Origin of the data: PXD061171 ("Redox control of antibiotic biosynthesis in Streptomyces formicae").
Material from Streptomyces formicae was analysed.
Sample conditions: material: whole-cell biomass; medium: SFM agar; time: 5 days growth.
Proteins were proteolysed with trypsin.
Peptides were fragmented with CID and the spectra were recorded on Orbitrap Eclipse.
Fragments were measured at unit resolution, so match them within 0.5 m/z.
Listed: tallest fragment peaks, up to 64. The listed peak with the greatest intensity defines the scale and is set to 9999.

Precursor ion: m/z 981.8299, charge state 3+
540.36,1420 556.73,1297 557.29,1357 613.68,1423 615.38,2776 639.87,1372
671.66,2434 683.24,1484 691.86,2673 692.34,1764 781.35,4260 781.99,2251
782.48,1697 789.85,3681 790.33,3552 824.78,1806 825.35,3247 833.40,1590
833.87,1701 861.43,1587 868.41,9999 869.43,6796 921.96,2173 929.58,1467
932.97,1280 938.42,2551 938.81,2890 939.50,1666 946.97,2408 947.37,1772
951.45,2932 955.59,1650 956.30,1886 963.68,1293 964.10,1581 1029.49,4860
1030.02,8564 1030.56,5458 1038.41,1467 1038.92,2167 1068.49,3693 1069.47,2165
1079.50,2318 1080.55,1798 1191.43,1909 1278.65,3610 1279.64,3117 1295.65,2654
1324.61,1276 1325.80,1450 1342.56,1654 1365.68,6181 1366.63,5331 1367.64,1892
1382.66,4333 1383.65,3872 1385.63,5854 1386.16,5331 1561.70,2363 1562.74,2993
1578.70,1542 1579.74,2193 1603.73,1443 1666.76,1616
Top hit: (+304.21)-ADVM(+15.99)ITGASESPVSPITVSC(+57.02)FDAIR
Est. probability: 90%
PTMs: a TMTpro tag on the N-terminus, oxidation on M4 and carbamidomethylation on C20 | Error: -0.4 ppm | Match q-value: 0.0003 | From protein: Polyketide beta-ketoacyl synthase (KY5_6669c, A0A291QJI6) | Species: Streptomyces formicae | Order not shown by the fragments: A1-T6, G7-A8, S9-E10, P12-V13, P15-I16, T17-V18, C20-I24
Peaks accounted for: y11^2 (639.87); y12^2 (683.24); y6 (781.35); b13^2 (789.85); y15^2 (825.35); b14^2 (833.87); y7 (868.41); y7 isotope (869.43); b16-H2O^2 (929.58); y17^2 (932.97); b16^2 (938.81); b6 (951.45); b18-H2O^2 (1029.49); b18^2 or y20-H2O^2 (1038.41); y9 (1068.49); y9 isotope (1069.47); b8 (1079.50); b8 isotope (1080.55); y11 (1278.65); y11 isotope (1279.64); b10 (1295.65); y12 (1365.68); y12 isotope (1366.63); b11 (1382.66); b11 isotope (1383.65); b24^2 (1385.63); y14 (1561.70); b13 (1578.70)